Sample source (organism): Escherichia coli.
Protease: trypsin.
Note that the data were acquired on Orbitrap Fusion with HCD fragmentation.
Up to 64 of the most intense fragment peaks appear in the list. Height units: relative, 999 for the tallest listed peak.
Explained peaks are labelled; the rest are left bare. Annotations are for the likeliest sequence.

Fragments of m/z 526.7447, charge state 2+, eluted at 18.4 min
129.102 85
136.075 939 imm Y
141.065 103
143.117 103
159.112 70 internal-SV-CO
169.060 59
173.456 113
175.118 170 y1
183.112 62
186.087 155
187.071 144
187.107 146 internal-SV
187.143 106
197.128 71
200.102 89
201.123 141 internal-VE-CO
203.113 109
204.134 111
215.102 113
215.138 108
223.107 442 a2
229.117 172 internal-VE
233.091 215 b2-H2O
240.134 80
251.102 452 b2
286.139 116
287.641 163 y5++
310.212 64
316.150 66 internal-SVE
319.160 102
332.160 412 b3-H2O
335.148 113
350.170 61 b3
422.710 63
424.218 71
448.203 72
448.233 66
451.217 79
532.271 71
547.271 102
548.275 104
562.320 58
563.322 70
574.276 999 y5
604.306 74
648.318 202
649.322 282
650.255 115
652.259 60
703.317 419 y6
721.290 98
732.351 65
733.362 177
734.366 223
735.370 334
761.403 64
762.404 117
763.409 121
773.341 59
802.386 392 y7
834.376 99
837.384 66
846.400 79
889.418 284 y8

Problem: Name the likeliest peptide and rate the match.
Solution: YSVEPNGMR
Assignment confidence: high

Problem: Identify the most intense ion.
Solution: The peak at m/z 574.276 is assigned to y5, which represents the last 5 residues (PNGMR), charge 1+.

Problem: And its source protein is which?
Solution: Probable L,D-transpeptidase YnhG (ynhG, P76193), residues 239 to 247.